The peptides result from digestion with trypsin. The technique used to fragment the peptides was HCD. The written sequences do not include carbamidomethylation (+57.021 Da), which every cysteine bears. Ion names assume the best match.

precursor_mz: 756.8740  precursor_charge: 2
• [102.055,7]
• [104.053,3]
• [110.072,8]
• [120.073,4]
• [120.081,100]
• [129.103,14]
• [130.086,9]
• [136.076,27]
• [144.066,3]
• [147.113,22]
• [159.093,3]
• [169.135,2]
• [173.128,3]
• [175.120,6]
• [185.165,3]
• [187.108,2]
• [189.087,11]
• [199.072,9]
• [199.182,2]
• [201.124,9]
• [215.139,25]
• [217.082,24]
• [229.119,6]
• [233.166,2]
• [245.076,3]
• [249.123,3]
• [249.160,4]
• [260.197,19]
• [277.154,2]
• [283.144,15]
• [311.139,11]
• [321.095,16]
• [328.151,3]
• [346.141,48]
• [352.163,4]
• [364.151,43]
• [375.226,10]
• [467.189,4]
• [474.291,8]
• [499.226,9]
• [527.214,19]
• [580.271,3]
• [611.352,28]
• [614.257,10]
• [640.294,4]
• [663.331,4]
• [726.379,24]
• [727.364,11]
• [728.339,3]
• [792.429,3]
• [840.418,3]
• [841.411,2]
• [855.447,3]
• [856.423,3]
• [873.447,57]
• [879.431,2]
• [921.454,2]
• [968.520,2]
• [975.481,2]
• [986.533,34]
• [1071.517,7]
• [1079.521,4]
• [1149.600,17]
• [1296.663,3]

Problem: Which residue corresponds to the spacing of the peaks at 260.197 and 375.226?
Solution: A gap of 115.029 fits aspartate (D), residue mass 115.027.

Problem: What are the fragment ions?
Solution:
mz,ion
110.072,imm H
120.081,imm F
129.103,y1-H2O
130.086,y1-NH3
136.076,imm Y
147.113,y1
189.087,a2
199.072,b2-H2O
201.124,internal DI-CO
217.082,b2
229.119,internal DI
249.123,internal TF
249.160,internal YI-CO
260.197,y2
277.154,internal YI
283.144,internal FY-CO
311.139,internal FY
346.141,b3-H2O
352.163,internal N(+0.98)HV
364.151,b3
375.226,y3
467.189,internal N(+0.98)HVD
474.291,y4
527.214,b4
611.352,y5
640.294,b5
726.379,y6
856.423,y7-NH3
873.447,y7
968.520,y8-H2O
986.533,y8
1149.600,y9
1296.663,y10

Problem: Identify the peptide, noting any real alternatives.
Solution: DTFYIFN(+0.98)HVDIK (99%)

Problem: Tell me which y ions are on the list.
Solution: y1, y2, y3, y4, y5, y6, y7, y8, y9 and y10.